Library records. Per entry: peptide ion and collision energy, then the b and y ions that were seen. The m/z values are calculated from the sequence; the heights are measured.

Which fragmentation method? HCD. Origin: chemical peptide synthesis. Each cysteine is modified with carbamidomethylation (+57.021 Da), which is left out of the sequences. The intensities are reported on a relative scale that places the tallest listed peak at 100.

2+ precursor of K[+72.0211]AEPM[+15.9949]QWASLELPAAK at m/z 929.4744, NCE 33
147.113	21	y1
218.150	20	y2
272.160	45	b2
289.187	5	y3
386.240	100	y4
401.203	69	b3
499.324	25	y5
628.366	11	y6
645.291	3	b5
729.376	29	y13^2+
741.451	9	y7
773.350	6	b6
828.483	52	y8
899.520	37	y9
959.429	27	b7
1030.466	4	b8
1085.599	26	y10
1213.658	17	y11
1359.625	3	b11
1360.693	4	y12
1457.746	20	y13
1586.788	3	y14

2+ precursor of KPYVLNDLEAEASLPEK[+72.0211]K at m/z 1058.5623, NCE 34
147.113	19	y1
226.155	9	b2
347.229	44	y2
389.218	9	b3
476.271	5	y3
488.287	11	b4
573.324	100	y4
601.371	9	b5
686.408	7	y5
715.414	3	b6
773.440	9	y6
830.441	4	b7
844.477	7	y7
943.525	5	b8
973.520	9	y8
1044.557	9	y9
1072.567	12	b9
1143.604	9	b10
1173.600	9	y10
1272.647	8	b11
1286.684	4	y11
1343.684	8	b12
1401.711	7	y12
1430.716	6	b13
1515.754	10	y13
1543.800	16	b14
1628.838	7	y14
1727.906	5	y15
1769.896	3	b16

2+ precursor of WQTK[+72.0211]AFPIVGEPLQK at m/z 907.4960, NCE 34
147.113	61	y1
315.145	27	b2
442.266	18	y8^2+
485.308	72	y4
671.372	24	y6
980.578	54	y9
1127.646	19	y10
1198.683	31	y11
1200.641	100	b10

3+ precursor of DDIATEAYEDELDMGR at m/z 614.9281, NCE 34
175.119	24	y1
231.061	100	b2
344.145	19	b3
415.182	11	b4
516.230	5	b5
564.237	11	y9^2+
591.292	7	y5
599.756	7	y10^2+
720.334	18	y6
835.361	26	y7
1198.505	4	y10

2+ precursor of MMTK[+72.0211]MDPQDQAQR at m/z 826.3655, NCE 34
175.119	9	y1
263.088	12	b2
303.178	4	y2
364.136	3	b3
374.215	5	y3
502.273	16	y4
564.252	4	b4
617.300	7	y5
745.359	2	y6
810.319	2	b6
842.411	100	y7
957.438	24	y8
1088.479	29	y9
1288.595	6	y10
1389.643	10	y11